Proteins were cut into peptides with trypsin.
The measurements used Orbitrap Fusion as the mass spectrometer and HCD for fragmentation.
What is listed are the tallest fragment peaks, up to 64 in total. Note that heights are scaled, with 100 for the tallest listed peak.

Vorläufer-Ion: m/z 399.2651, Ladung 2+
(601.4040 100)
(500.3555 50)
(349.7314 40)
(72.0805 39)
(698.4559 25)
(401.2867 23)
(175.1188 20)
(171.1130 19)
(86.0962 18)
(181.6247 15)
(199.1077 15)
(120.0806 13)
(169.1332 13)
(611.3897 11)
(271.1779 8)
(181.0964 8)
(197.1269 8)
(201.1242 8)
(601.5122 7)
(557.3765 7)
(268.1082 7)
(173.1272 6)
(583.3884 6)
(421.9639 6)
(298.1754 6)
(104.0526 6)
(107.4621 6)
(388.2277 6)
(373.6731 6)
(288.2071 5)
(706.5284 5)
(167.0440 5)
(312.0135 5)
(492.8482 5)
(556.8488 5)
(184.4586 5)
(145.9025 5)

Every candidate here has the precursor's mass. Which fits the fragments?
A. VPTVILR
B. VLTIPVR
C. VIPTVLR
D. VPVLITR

Answer: A, VPTVILR. Counting the matched b and y ions gives 8 for A, 3 for B, 4 for C and 5 for D.

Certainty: 99%
Assigned peaks:
175.1188 y1
401.2867 y3
500.3555 y4
601.4040 y5
698.4559 y6
349.7314 y6²⁺
197.1269 b2
298.1754 b3
271.1779 y2-NH3
583.3884 y5-H2O
169.1332 a2
171.1130 internal-PT-CO
173.1272 internal-TV-CO
181.0964 internal-PT-H2O
199.1077 internal-PT
201.1242 internal-TV
72.0805 imm V
86.0962 imm L/I